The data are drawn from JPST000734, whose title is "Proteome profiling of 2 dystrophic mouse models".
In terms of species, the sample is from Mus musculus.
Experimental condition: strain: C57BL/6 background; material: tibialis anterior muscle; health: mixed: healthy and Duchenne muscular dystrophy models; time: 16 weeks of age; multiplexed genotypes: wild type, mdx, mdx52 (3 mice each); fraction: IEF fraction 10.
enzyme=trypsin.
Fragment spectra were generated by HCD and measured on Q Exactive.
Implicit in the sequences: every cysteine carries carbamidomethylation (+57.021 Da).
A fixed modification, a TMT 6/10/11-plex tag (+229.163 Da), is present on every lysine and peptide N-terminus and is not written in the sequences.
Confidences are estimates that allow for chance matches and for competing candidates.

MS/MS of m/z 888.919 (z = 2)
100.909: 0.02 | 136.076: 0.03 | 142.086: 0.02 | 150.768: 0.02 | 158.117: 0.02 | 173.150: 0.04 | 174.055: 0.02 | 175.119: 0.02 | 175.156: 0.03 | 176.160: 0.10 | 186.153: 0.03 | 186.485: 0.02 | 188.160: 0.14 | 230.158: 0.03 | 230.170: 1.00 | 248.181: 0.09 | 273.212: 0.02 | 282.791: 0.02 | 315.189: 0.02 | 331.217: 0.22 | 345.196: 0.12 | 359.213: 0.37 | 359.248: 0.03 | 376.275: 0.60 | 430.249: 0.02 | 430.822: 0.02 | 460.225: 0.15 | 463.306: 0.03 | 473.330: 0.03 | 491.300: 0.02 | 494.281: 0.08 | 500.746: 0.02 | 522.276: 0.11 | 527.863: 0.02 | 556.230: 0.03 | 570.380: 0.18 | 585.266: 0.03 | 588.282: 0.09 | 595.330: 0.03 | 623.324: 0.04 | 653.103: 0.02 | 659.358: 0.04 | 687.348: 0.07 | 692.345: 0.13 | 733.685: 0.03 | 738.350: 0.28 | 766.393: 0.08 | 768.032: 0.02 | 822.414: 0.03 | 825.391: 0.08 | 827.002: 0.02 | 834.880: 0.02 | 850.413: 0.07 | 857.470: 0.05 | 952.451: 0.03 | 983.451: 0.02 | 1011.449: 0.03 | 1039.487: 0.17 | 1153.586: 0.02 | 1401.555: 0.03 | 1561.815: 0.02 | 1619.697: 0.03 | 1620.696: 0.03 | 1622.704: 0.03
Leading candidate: EYTDSGEGW[Dioxidation]DK (0.90)
Formula: C71[13C]8H115N15[15N]2O29
Calculated monoisotopic mass: 1775.8256 Da
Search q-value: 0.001
Species: Mus musculus
Precursor neutral mass: 1775.823 Da
Residues the ladder does not order: G6-E7, G8-W9
Assignments:
100.909: 0.02 ? | 136.076: 0.03 Imm-Y | 142.086: 0.02 ? | 150.768: 0.02 ? | 158.117: 0.02 ? | 173.150: 0.04 ? | 174.055: 0.02 ? | 175.119: 0.02 ? | 175.156: 0.03 ? | 176.160: 0.10 ? | 186.153: 0.03 ? | 186.485: 0.02 ? | 188.160: 0.14 ? | 230.158: 0.03 ? | 230.170: 1.00 whole tag | 248.181: 0.09 ? | 273.212: 0.02 ? | 282.791: 0.02 ? | 315.189: 0.02 ? | 331.217: 0.22 a1 | 345.196: 0.12 ? | 359.213: 0.37 b1 | 359.248: 0.03 y1-NH3 | 376.275: 0.60 y1 | 430.249: 0.02 ? | 430.822: 0.02 ? | 460.225: 0.15 ? | 463.306: 0.03 ? | 473.330: 0.03 ? | 491.300: 0.02 y2 | 494.281: 0.08 a2 | 500.746: 0.02 ? | 522.276: 0.11 b2 | 527.863: 0.02 ? | 556.230: 0.03 ? | 570.380: 0.18 ? | 585.266: 0.03 ? | 588.282: 0.09 ? | 595.330: 0.03 a3 | 623.324: 0.04 b3 | 653.103: 0.02 ? | 659.358: 0.04 ? | 687.348: 0.07 ? | 692.345: 0.13 y3-NH3 | 733.685: 0.03 ? | 738.350: 0.28 b4 | 766.393: 0.08 y4 | 768.032: 0.02 ? | 822.414: 0.03 ? | 825.391: 0.08 ? | 827.002: 0.02 ? | 834.880: 0.02 ? | 850.413: 0.07 ? | 857.470: 0.05 ? | 952.451: 0.03 y6 | 983.451: 0.02 a7 | 1011.449: 0.03 b7 | 1039.487: 0.17 y7 | 1153.586: 0.02 ? | 1401.555: 0.03 b10 | 1561.815: 0.02 ? | 1619.697: 0.03 ? | 1620.696: 0.03 ? | 1622.704: 0.03 ?